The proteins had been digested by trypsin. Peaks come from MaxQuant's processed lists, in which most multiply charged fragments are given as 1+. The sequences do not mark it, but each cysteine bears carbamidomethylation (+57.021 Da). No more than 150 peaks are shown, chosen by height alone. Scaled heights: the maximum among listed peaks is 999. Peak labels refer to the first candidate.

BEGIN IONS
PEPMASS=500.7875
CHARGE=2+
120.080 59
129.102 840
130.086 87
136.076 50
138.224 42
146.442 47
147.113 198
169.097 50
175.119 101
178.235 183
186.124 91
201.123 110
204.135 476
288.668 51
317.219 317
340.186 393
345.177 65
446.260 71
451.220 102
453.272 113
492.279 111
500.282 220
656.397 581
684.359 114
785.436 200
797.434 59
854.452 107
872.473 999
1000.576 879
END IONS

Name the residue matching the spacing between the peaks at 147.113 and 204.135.
The spacing of 57.022 matches glycine (G), whose residue mass is 57.021.

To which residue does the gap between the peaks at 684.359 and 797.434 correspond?
For a gap of 113.075, the match is leucine or isoleucine (L/I), with residue mass 113.084.

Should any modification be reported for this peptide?
No.

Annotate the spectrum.
147.113 is y1 | 204.135 is y2 | 317.219 is y3 | 446.260 is y4 | 656.397 is y6 | 785.436 is y7 | 872.473 is y8 | 345.177 is b3 | 684.359 is b6 | 797.434 is b7 | 854.452 is b8 | 129.102 is y1-H2O | 130.086 is y1-NH3 | 186.124 is y2-H2O | 492.279 is prec-NH3++ | 340.186 is internal-EPI | 453.272 is internal-PIEI

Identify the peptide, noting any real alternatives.
KSEPIEIGK
Reliability: 99%

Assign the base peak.
m/z 872.473 = y8; the last 8 residues (SEPIEIGK), charge 1+.

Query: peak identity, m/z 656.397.
m/z: 656.397 | Ion: y6 | Description: the last 6 residues (PIEIGK), charge 1+

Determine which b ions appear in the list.
b3, b6, b7 and b8.